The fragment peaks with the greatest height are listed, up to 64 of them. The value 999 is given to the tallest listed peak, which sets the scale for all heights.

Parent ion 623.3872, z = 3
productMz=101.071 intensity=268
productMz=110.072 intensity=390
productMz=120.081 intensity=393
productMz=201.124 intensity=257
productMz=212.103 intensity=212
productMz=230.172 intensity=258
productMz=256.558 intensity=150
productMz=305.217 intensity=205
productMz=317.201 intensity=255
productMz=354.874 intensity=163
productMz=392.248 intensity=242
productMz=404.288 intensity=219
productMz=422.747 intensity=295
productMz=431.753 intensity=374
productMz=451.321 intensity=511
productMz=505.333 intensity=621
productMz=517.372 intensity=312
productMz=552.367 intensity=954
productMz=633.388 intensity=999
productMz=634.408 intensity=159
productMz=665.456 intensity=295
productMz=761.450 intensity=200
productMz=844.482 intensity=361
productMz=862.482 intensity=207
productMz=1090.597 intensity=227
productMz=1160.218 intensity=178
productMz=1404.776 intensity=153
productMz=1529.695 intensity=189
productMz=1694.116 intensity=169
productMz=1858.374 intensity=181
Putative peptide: (+304.21)-SLQQTVELLTK(+304.21) (confidence 99%)
Elemental formula: C71[13C]14H148N16[15N]4O25
Mass error: +6.5 ppm
Explained intensity: 57%
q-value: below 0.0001
Labelled peaks:
- immonium Q, 101.071
- internal TV, 201.124
- intact tag, 305.217
- b1, 392.248
- y1, 451.321
- b2, 505.333
- y2, 552.367
- b3, 633.388
- y3, 665.456
- b4, 761.450
- b5-H2O, 844.482
- b5, 862.482
- b7, 1090.597

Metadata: The biological material was derived from Mus musculus. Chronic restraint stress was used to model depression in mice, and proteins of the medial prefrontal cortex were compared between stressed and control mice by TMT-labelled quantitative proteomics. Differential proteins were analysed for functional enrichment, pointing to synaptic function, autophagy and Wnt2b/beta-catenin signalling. Cleavage enzyme: trypsin. Instrument for these spectra: Orbitrap Fusion Lumos.